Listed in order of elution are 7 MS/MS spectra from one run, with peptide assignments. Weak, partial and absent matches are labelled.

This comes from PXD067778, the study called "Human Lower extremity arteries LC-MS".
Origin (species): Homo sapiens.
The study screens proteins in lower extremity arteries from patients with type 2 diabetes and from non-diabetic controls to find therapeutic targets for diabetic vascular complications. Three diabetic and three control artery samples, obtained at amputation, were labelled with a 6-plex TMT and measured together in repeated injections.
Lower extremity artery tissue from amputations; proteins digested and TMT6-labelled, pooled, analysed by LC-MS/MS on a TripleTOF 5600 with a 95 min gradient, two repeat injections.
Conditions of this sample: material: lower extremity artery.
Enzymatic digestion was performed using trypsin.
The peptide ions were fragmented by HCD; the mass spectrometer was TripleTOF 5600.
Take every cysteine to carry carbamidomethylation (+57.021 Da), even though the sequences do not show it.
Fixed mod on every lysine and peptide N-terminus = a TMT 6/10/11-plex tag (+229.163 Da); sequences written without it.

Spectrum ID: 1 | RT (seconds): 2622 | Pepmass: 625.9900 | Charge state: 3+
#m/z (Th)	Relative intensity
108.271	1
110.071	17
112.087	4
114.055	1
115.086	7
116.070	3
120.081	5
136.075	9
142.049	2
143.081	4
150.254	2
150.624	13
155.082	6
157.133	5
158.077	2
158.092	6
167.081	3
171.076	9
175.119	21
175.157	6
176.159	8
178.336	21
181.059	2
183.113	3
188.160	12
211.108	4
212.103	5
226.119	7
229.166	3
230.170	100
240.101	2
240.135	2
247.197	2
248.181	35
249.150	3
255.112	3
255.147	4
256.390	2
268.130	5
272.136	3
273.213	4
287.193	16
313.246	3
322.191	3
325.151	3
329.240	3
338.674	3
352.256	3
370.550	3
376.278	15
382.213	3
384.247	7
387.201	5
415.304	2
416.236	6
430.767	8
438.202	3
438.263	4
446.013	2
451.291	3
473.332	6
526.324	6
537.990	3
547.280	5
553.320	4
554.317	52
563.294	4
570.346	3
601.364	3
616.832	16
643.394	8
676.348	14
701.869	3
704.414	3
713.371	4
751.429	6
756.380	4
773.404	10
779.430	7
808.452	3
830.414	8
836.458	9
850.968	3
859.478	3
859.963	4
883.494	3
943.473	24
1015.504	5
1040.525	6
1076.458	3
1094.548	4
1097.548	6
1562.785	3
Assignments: 112.087: immonium R-NH3 | 120.081: immonium F | 158.092: y1-NH3+ | 175.119: y1+ | 230.170: intact tag | 268.130: int PP(+15.99)G | 287.193: b1+ | 322.191: y2+ | 325.151: int GPP(+15.99)G | 338.674: y6++ | 384.247: b2+ | 387.201: y7++ | 438.202: int P(+15.99)GPP(+15.99)G | 526.324: a4+ | 554.317: b4+ | 563.294: y5+ | 676.348: y6+ | 751.429: a6+ | 756.380: y7-NH3+ | 773.404: y7+ | 779.430: b6+ | 808.452: a7+ | 830.414: y8+ | 836.458: b7+ | 943.473: y9+ | 1040.525: y10+ | 1097.548: y11+
Candidate: GPP(+15.99)GPQGPP(+15.99)GPP(+15.99)GPSFR [more likely than not]

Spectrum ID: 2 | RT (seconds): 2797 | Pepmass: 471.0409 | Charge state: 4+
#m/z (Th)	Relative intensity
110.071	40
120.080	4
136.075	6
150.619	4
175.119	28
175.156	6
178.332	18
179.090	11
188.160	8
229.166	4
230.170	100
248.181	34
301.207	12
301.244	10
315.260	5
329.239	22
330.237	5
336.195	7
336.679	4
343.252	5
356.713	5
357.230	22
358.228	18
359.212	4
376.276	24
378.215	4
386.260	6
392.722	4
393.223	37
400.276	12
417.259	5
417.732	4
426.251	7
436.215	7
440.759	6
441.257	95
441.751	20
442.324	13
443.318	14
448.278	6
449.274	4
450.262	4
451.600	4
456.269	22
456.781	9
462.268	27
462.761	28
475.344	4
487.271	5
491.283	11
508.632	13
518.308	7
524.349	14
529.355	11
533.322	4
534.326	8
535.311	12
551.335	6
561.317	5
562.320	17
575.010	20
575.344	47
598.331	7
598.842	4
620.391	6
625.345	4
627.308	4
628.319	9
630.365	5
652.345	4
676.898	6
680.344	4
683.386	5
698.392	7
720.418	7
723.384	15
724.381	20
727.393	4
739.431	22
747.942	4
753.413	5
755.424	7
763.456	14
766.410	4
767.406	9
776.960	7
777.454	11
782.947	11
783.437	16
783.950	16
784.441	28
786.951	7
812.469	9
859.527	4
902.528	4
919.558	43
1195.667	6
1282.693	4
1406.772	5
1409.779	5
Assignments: -
Candidate: unidentified

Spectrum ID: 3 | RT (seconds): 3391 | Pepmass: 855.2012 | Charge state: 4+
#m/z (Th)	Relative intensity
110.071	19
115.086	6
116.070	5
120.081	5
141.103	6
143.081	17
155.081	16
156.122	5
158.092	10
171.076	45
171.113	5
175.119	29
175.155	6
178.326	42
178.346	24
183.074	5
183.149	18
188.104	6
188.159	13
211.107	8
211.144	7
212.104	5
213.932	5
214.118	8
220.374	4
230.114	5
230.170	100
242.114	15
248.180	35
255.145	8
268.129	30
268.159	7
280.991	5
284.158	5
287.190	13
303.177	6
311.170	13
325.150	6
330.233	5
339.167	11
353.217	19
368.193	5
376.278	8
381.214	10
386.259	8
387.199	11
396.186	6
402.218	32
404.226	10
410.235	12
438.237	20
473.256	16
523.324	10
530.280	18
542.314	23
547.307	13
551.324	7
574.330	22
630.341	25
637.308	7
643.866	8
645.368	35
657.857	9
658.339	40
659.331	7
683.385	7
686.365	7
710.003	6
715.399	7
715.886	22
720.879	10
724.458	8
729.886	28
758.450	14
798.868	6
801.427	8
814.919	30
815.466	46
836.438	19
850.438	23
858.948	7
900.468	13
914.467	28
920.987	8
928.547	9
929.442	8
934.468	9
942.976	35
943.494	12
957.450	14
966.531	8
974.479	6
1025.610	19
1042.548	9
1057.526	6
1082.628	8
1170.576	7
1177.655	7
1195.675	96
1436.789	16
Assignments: 143.081: int P(+15.99)G-CO | 155.081: int GP | 158.092: y1-NH3+ | 171.076: int P(+15.99)G | 171.113: int LG | 175.119: y1+ | 183.149: int PL-CO | 211.107: int PP(+15.99) | 211.144: int PL | 212.104: int TGA-H2O | 214.118: int QP(+15.99)-CO | 230.114: int TGA | 230.170: intact tag | 242.114: int QP(+15.99) | 268.129: int GPP(+15.99) | 287.190: b1+ | 303.177: y3+ | 325.150: int GPP(+15.99)G | 339.167: int PP(+15.99)GA | 381.214: int P(+15.99)GPL | 387.199: y4-NH3+ | 396.186: int QGPP(+15.99) | 402.218: b2+ | 404.226: y4+ | 438.237: int P(+15.99)GPLG | 473.256: b3+ | 530.280: b4+ | 574.330: y6+ | 630.341: a5+ | 645.368: y7+ | 657.857: b9++ | 658.339: b5+ | 686.365: b10++ | 720.879: b11-H2O++ | 729.886: b11++ | 758.450: y8+ | 801.427: int P(+15.99)GEKGS | 814.919: b13++ | 815.466: y9+ | 850.438: b14++ | 914.467: b15++ | 928.547: y10+ | 934.468: b16-NH3++ | 942.976: b16++ | 957.450: b8+ | 1025.610: y11+ | 1082.628: y12+ | 1177.655: y13-H2O+ | 1195.675: y13+ | 1436.789: y16+
Candidate: GDAGQP(+15.99)GEKGSP(+15.99)GAQGPP(+15.99)GAP(+15.99)GPLGIAGITGAR [more likely than not]

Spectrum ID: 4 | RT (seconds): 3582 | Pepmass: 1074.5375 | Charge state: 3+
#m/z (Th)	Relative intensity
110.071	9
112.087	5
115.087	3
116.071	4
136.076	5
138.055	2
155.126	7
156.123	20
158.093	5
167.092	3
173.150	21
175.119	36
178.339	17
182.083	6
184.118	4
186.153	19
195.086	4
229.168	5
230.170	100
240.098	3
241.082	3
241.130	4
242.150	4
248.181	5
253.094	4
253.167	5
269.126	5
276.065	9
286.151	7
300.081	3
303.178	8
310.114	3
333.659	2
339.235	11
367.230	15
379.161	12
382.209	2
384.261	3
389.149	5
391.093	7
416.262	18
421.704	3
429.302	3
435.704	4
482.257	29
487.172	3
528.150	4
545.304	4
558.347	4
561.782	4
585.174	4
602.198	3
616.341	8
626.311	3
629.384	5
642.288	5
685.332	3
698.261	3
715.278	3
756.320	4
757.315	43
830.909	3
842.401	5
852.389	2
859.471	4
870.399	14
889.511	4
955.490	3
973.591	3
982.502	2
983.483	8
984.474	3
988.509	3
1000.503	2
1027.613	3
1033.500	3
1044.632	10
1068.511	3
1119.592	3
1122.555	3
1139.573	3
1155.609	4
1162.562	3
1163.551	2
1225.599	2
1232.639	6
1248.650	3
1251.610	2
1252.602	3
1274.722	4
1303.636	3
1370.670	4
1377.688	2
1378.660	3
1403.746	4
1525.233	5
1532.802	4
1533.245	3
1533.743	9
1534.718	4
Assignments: 110.071: immonium H | 112.087: immonium R-NH3 | 136.076: immonium Y | 158.093: y1-NH3+ | 175.119: y1+ | 184.118: b1++ | 230.170: intact tag | 242.150: int LQ | 276.065: int DC | 286.151: y2-NH3+ | 303.178: y2+ | 339.235: a1+ | 367.230: b1+ | 379.161: b4++ | 389.149: int CDL | 391.093: int DCD | 416.262: y3+ | 429.302: int AK | 435.704: b5++ | 482.257: b2+ | 545.304: y4+ | 558.347: int EAK | 561.782: b7-NH3++ | 616.341: y5+ | 629.384: int EAKA | 642.288: b3+ | 757.315: b4+ | 842.401: a5+ | 852.389: b5-H2O+ | 870.399: b5+ | 955.490: a6+ | 973.591: y6+ | 983.483: b6+ | 1027.613: y7-NH3+ | 1044.632: y7+ | 1122.555: b7-NH3+ | 1232.639: y18++ | 1251.610: b8-NH3+ | 1274.722: y9+ | 1532.802: y11+
Candidate: HDCDLLREQYEEETEAKAELQR isolated at M+1 [almost certain]
Mods: only the fixed ones; Bonds covered: 15 of 21; Residues whose order the peaks leave open: R7-E11, T14-E15

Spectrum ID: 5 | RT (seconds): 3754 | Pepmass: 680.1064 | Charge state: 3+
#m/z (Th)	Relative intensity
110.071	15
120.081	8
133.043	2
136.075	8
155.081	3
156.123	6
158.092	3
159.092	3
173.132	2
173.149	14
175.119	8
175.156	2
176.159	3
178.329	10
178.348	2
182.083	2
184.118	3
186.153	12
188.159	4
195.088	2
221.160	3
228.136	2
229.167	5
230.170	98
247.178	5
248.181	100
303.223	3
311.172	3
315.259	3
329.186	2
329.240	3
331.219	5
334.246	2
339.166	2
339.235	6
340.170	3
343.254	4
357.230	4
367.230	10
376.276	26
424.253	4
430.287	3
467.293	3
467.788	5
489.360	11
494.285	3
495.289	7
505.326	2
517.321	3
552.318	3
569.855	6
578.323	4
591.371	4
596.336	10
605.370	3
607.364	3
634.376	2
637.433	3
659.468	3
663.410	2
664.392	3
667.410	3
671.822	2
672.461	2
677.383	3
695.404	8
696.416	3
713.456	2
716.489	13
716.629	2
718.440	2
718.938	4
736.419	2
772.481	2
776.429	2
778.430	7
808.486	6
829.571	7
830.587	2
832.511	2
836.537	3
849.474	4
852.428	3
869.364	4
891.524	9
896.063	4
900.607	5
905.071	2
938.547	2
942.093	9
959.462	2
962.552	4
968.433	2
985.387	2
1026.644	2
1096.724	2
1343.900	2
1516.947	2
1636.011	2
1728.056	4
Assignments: 110.071: immonium H | 184.118: b1++ | 230.170: intact tag | 339.235: a1+ | 367.230: b1+ | 376.276: y1+ | 424.253: b2+ | 489.360: y2+ | 716.489: y4+ | 829.571: y5+ | 900.607: y6+
Candidate: HGKLQDAINILK isolated at M+1 [highly likely]
Mods: only the fixed ones; Bonds covered: 7 of 11; Residues whose order the peaks leave open: K3-D6, N9-I10

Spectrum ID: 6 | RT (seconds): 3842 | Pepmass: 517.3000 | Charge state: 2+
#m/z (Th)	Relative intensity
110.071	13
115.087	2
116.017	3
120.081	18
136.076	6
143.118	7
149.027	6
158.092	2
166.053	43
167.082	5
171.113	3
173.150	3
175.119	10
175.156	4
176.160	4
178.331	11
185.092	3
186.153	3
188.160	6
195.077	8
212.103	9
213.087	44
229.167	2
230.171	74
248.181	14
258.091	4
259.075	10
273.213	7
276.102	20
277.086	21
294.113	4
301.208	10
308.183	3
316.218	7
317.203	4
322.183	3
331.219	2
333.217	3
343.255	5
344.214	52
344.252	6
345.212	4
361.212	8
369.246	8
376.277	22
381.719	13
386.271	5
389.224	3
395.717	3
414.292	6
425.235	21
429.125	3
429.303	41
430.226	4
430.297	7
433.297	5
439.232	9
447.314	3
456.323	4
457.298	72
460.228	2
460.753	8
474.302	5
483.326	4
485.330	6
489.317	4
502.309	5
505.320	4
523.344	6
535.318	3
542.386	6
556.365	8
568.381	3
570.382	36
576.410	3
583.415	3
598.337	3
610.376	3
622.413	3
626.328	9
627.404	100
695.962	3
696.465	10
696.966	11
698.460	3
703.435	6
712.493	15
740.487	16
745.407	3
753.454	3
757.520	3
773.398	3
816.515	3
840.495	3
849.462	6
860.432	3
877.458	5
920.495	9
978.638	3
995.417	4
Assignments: 166.053: y1+ | 230.171: intact tag | 276.102: y2-H2O+ | 277.086: y2-NH3+ | 294.113: y2+ | 316.218: a1+ | 344.214: b1+ | 429.303: a2+ | 457.298: b2+ | 542.386: a3+ | 570.382: b3+ | 610.376: b4-NH3+ | 627.404: b4+ | 712.493: a5+ | 740.487: b5+
Candidate: NIIGLQM(+15.99) [almost certain]
Mods: oxidation on M7; Precursor error: +1.3 ppm; Bonds covered: 6 of 6; Residues whose order the peaks leave open: none

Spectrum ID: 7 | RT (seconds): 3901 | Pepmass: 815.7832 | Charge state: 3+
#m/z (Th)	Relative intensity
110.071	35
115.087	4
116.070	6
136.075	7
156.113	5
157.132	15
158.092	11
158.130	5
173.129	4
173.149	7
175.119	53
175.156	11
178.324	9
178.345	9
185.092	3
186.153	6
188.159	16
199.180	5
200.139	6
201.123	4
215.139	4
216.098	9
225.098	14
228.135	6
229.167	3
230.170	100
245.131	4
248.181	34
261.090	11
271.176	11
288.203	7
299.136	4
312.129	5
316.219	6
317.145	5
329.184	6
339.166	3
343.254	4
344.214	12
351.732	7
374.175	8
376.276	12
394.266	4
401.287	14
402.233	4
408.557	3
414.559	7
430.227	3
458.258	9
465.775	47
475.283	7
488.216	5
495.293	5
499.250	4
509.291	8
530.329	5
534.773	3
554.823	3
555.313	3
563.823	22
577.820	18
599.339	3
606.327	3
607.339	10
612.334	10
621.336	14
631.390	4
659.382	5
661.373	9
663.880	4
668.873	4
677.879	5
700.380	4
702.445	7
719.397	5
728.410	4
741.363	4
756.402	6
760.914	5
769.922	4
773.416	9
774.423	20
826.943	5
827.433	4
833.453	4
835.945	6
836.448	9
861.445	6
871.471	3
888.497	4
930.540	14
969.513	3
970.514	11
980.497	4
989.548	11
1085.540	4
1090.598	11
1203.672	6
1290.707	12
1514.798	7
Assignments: 110.071: immonium H | 158.092: y1-NH3+ | 175.119: y1+ | 230.170: intact tag | 271.176: y2-NH3+ | 288.203: y2+ | 299.136: int TTN-H2O | 312.129: int SHS | 316.219: a1+ | 317.145: int TTN | 329.184: int TNI | 344.214: b1+ | 374.175: int IME | 401.287: y3+ | 430.227: int LTTN | 458.258: b2+ | 465.775: b4++ | 488.216: int NIME | 509.291: b5++ | 530.329: y4+ | 577.820: b6++ | 612.334: b7-H2O++ | 621.336: b7++ | 661.373: y5+ | 668.873: b8-H2O++ | 677.879: b8++ | 719.397: b9-H2O++ | 728.410: b9++ | 769.922: b10-H2O++ | 826.943: b11-H2O++ | 827.433: b11-NH3++ | 835.945: b11++ | 836.448: b11++ 13C | 871.471: y7-NH3+ | 888.497: y7+ | 930.540: b4+ | 989.548: y8+ | 1090.598: y9+ | 1203.672: y10+ | 1290.707: y11+ | 1514.798: y13+
Candidate: NNKDSHSLTTNIMEILR isolated at M+1 [almost certain]
Mods: only the fixed ones; Bonds covered: 15 of 16; Residues whose order the peaks leave open: K3-D4